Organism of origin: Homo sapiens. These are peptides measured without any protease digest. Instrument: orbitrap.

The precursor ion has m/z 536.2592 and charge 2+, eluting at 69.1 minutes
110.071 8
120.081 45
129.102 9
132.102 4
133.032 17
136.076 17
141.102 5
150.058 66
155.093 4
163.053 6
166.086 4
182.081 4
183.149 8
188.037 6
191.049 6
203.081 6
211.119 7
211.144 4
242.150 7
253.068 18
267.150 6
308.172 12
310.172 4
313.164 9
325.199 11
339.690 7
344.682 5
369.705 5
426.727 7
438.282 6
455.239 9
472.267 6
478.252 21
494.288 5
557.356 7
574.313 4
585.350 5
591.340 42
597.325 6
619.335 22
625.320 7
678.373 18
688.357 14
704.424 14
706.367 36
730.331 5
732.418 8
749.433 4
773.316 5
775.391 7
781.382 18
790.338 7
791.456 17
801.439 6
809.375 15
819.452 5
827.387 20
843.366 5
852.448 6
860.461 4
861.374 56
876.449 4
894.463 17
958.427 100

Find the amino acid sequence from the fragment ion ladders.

Precursor m/z 536.2592 at 2+ works out to 1070.504 Da neutral mass.

With water plus a proton (19.018) as the starting point, the y ladder from the C-terminus reads:
y1 150.058: +131.040 = M
y2 253.068: +103.010 = C
y? 790.338: +537.270 = a gap, left open
y? 861.374: +71.036 = A
y? 958.427: +97.053 = P
Whole peptide (MH+) minus the last y ion: 113.08 = L/I

Beginning at a proton (1.007), read the b ions from the N-terminus:
b2 211.144: +210.137 = a mass that would fit L/I + P
b4 438.282: +227.138 = a mass that would fit A + R, or L/I + N, or Q + V
b5 585.350: +147.068 = F
b6 732.418: +147.068 = F
b7 819.452: +87.034 = S
MH+ - H2O - last b ion: 234.05 = a mass that would fit C + M, or M(+15.99) + S

Given the precursor mass, the b ion at 438.282 and the y ion at 790.338 break bonds that are 156.10 apart: R

Peptide matched to the spectrum: LPARFFSCM, computed mass 1070.504 Da. The steps do not tell L from I, so the letters chosen there are not shown by the ladders.

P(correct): 99%
Matched peaks:
ion	m/z
imm. F	120.08
y1	150.06
int. SC-CO	163.05
a2	183.15
int. SC	191.05
b2	211.14
y2	253.07
int. PAR	325.20
b4	438.28
int. PARF	472.27
a5	557.36
b5	585.35
int. PARFF	619.34
a6	704.42
int. PARFFS	706.37
b6	732.42
y6-NH3	773.32
y6	790.34
a7	791.46
b7-H2O	801.44
b7	819.45
y7-H2O	843.37
y7	861.37
y8	958.43